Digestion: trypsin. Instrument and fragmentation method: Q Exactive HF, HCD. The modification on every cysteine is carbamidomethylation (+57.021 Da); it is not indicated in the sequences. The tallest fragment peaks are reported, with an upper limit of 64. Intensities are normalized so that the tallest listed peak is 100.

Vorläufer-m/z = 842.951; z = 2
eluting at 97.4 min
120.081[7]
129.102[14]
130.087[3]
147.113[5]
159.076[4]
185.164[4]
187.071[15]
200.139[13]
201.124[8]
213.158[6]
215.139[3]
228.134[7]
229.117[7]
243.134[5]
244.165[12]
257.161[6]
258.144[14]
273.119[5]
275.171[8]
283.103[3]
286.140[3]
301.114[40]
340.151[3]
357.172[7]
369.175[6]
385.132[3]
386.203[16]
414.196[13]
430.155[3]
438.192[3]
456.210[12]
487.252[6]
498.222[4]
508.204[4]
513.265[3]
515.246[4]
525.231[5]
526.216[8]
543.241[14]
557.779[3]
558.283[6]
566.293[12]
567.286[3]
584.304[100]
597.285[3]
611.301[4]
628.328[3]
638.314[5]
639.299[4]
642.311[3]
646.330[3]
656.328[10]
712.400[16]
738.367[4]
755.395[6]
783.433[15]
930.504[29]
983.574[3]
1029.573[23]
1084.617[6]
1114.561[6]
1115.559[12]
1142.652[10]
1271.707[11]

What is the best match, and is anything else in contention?
GENIEIVFAKPPDQK (99%)

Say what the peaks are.
120.081  imm(F)
129.102  y1-H2O
130.087  y1-NH3
147.113  y1
159.076  a2
185.164  int(IV-CO)
187.071  b2
200.139  int(AK)
213.158  int(IV)
215.139  int(IE-CO)
228.134  int(NI)
243.134  int(IE)
257.161  y2-H2O
258.144  y2-NH3
273.119  a3
275.171  y2
283.103  b3-H2O
301.114  b3
386.203  a4
414.196  b4
487.252  y4
515.246  a5
525.231  b5-H2O
526.216  b5-NH3
543.241  b5
566.293  y5-H2O
584.304  y5
628.328  a6
638.314  b6-H2O
639.299  b6-NH3
656.328  b6
712.400  y6
738.367  b7-NH3
755.395  b7
783.433  y7
930.504  y8
1029.573  y9
1142.652  y10
1271.707  y11

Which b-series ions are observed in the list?
b2, b3, b4, b5, b6 and b7.

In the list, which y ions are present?
y1, y2, y4, y5, y6, y7, y8, y9, y10 and y11.

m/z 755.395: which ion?
The signal at m/z 755.395 is annotated b7: the first 7 residues (GENIEIV), charge 1+.

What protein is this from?
Heterogeneous nuclear ribonucleoprotein Q (SYNCRIP, O60506), residues 398 to 412.